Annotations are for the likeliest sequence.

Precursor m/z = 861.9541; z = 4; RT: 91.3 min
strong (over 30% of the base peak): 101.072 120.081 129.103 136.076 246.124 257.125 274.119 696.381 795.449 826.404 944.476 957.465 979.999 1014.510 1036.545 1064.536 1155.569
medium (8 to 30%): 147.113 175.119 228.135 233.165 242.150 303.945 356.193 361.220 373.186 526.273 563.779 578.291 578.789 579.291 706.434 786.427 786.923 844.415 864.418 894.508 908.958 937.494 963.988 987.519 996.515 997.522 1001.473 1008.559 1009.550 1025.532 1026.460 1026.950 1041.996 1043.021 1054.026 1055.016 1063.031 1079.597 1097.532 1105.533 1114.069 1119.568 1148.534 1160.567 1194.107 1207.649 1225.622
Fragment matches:
175.119: y1
526.273: y4
696.381: y6
795.449: y7
894.508: y8
1008.559: y9
1079.597: y10
1207.649: y11
937.494: y17++
242.150: b2
563.779: b9++
1225.622: b10
963.988: b16++
1063.031: b18++
1119.568: b19++
1054.026: b18-H2O++
101.072: Imm-Q
120.081: Imm-F
136.076: Imm-Y
Putative peptide: LQDHYVELQVFKAPEEPTIQANVVGIHVDR (90%)
Elemental formula: C155H242N42O47 | Mass error: +1.0 ppm | Bond coverage: 14 of 29 | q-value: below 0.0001 | Source protein: Cell surface glycoprotein MUC18 (Mcam, Q8R2Y2) | Protein positions: 125-154 | Protein's organism: Mus musculus | Measured neutral mass: 3443.787 Da | Order not fixed by the main ion series: L1-Q2, D3-Q9, F11-A13, P14-E16, P17-T18, G25-I26, H27-D29

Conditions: Sample origin: Mus musculus. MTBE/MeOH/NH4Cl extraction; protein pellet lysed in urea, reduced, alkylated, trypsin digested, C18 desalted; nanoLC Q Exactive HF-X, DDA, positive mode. The protein sample was treated with trypsin for digestion. The spectra come from Q Exactive HF-X, and fragmentation was by HCD.